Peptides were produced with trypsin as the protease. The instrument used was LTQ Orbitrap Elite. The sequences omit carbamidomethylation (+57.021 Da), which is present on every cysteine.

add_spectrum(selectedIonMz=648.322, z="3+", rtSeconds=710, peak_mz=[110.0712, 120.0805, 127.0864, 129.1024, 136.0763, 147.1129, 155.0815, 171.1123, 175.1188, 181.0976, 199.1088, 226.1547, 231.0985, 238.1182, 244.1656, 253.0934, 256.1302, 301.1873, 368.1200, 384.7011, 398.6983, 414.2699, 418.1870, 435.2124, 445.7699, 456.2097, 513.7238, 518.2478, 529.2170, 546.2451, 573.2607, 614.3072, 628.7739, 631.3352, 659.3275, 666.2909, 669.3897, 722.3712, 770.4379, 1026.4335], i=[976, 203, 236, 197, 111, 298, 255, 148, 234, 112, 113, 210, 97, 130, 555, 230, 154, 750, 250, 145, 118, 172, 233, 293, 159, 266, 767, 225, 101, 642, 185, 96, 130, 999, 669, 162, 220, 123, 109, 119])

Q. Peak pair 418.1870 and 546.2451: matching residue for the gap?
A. Measured gap 128.0581 versus residue mass 128.0586: a match to glutamine (Q).

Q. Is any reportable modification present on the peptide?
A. None to report.

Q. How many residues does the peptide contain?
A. 17 amino acid residues.

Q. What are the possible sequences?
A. RTCQIHDDFTGPTLGPK
Match confidence: very strong

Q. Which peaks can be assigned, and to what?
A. {"imm(H)": 110.07, "imm(F)": 120.08, "internal-GP-CO": 127.09, "y1-H2O": 129.10, "y1": 147.11, "internal-GP": 155.08, "internal-LG": 171.11, "internal-PT-H2O": 181.10, "internal-PT": 199.11, "y2-H2O": 226.15, "internal-TGP-H2O": 238.12, "y2": 244.17, "internal-HD": 253.09, "internal-TGP": 256.13, "y3": 301.19, "internal-HDD": 368.12, "b6++": 398.70, "y4": 414.27, "b3": 418.19, "b7++": 456.21, "b8++": 513.72, "a4": 518.25, "b4-NH3": 529.22, "b4": 546.25, "b10-H2O++": 628.77, "a5": 631.34, "b5": 659.33, "b11++": 666.29, "y7": 669.39, "y8": 770.44, "b8": 1026.43}

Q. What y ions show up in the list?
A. y1, y2, y3, y4, y7 and y8.

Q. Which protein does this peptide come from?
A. Myophilin (CSKR_111833, A0A8T1M634, Clonorchis sinensis), residues 128 to 144.

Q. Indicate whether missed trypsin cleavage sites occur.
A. The missed-cleavage count is 1, with no cut after R1.